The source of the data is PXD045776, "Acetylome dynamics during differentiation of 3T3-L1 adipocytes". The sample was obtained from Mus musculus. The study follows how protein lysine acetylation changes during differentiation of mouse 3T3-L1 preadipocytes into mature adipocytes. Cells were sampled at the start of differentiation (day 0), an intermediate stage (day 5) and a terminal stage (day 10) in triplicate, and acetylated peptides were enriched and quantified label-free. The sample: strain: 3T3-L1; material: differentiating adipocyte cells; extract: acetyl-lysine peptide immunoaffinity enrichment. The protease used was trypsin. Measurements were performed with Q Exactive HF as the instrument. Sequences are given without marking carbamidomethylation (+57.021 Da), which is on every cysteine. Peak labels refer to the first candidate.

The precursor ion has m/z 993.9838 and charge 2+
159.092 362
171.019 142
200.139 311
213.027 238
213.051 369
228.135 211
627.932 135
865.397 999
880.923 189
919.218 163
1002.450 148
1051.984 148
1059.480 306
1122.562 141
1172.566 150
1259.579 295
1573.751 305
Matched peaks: [(865.397, "y8+"), (1002.450, "y9+"), (1059.480, "y10+"), (1172.566, "y11+"), (1259.579, "y12+"), (1573.751, "y16+"), (228.135, "b2+"), (1122.562, "b11+"), (200.139, "a2+"), (159.092, "W immonium")]
Possible sequences:
1. NIWGGSLSLGHPFGATGCR, highly likely
Elemental formula: C87H131N27O25S | Calculated mass: 1985.9530 Da | Cleavages seen: 7 of 18 | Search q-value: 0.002 | Protein's organism: Mus musculus | Observed mass: 1985.953 Da | Specificity: one end was not made by the enzyme | Stretches of unproven order: N1-I2, G4-L7, P12-R19